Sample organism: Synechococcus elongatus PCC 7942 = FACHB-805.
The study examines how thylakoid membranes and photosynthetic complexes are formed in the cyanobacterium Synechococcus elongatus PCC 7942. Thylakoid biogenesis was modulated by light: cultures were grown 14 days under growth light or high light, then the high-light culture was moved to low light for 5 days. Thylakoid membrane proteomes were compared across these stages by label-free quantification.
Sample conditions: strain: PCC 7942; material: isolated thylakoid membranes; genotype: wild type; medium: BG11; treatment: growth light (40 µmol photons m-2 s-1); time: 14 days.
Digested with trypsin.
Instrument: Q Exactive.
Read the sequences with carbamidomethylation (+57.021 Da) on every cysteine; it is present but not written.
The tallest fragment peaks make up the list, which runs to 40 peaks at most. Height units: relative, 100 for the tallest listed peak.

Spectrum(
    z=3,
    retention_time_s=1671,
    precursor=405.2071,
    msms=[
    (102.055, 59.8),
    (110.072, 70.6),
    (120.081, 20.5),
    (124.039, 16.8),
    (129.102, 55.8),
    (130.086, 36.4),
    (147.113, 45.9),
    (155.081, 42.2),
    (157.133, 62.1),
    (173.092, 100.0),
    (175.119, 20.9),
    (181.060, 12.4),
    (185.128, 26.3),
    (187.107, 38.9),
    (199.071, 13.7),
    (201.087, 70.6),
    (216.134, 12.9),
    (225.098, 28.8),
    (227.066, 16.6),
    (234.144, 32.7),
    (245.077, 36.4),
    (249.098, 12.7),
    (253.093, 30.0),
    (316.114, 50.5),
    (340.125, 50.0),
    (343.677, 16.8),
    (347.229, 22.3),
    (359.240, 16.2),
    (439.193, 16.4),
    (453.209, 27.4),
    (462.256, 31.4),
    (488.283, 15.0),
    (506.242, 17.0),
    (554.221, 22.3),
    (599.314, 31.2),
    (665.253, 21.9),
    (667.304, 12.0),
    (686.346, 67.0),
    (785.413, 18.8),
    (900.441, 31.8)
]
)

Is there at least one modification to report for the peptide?
The answer is no.

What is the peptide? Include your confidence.
IAEDVSHDLSK
Estimated probability: 99%

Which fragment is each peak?
- 102.055: imm. E
- 110.072: imm. H
- 129.102: y1-H2O
- 130.086: y1-NH3
- 147.113: y1
- 157.133: a2
- 185.128: b2
- 216.134: y2-H2O
- 234.144: y2
- 316.114: int AED
- 340.125: int SHD
- 343.677: y6++
- 347.229: y3
- 439.193: int DVSH
- 453.209: int SHDL
- 462.256: y4
- 506.242: y9-H2O++
- 599.314: y5
- 686.346: y6
- 785.413: y7
- 900.441: y8

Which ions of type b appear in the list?
b2.

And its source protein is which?
Band 7 protein (SEA0026, Q54705), residues 188 to 198.

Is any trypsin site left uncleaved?
Missed sites: 0.

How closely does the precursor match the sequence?
With a calculated m/z of 405.2068, the error comes to +0.7 ppm.